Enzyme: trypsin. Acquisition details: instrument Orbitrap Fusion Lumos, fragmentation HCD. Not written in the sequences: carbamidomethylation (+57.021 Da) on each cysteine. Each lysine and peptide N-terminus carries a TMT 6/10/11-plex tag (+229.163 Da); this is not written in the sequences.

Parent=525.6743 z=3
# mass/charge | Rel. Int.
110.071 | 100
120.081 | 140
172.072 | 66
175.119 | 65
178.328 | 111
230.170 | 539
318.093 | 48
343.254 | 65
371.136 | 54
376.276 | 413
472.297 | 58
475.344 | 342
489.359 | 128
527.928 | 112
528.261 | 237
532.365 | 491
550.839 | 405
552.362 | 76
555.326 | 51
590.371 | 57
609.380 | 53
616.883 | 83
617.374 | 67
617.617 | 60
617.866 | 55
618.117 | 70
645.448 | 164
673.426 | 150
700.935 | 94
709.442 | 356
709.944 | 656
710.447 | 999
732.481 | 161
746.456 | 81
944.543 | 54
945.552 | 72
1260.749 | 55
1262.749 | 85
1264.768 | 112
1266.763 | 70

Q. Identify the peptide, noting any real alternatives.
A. LEKGVDVK 99%

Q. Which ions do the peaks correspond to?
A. 230.170 -> whole tag, 343.254 -> b1, 376.276 -> y1, 472.297 -> b2, 475.344 -> y2, 550.839 -> b6++, 552.362 -> y6++, 590.371 -> y3, 616.883 -> y7++, 746.456 -> y5